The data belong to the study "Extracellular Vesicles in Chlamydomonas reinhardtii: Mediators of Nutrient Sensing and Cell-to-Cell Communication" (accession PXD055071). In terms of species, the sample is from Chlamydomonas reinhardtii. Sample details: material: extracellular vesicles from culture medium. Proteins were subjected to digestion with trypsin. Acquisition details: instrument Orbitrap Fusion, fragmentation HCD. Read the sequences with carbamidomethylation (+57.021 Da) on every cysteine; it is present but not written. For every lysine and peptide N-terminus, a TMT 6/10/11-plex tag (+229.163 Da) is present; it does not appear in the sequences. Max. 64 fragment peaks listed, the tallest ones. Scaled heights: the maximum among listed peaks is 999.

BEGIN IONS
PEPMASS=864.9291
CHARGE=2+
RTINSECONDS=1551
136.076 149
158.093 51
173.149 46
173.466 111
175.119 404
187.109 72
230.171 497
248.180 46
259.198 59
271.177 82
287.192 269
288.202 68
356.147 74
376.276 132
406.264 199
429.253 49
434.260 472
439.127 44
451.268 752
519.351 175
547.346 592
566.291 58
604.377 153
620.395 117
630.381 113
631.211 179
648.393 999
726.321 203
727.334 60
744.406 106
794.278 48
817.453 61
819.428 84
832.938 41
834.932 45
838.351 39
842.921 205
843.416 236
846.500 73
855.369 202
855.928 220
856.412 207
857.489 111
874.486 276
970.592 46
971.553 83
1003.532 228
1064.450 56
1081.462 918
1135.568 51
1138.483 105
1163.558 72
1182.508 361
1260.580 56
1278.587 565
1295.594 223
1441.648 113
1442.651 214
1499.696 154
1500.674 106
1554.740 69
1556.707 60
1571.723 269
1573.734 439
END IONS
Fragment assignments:
- 648.39: b4
- 1081.46: y8
- 451.27: y3
- 547.35: b3
- 1278.59: b9
- 230.17: tag ion
- 434.26: b2
- 175.12: y1
- 1182.51: y9
- 874.49: b6
- 287.19: b1
- 1003.53: b7
- 1295.59: y10
- 855.93: precursor-H2O^2+
- 1442.65: y11
- 856.41: precursor-NH3^2+
- 726.32: y5
- 855.37: y6
- 406.26: a2
- 519.35: a3
- 136.08: imm(Y)
- 620.40: a4
- 630.38: b4-H2O
- 1441.65: b10
- 271.18: y2-NH3
- 356.15: int(PEE)
- 1163.56: b8
- 1554.74: b11
- 288.20: y2
- 259.20: a1
- 566.29: y4
- 1064.45: y8-NH3
- 1260.58: b9-H2O
- 158.09: y1-NH3
- 1135.57: a8
- 439.13: int(CDY)
- 838.35: y6-NH3
Suggested sequence: GFLTPEECDYIR (0.99)
PTMs: only the fixed ones
Molecular formula: C74[13C]4H118N17[15N]O24S
Precursor mass error: +2.6 ppm
Bond coverage: 10 of 11
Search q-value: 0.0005
Source protein: procollagen-proline 4-dioxygenase (CHLRE_14g626200v5, A0A2K3CYD1)
Residues: 50-61
Organism: Chlamydomonas reinhardtii
Neutral mass: 1727.844 Da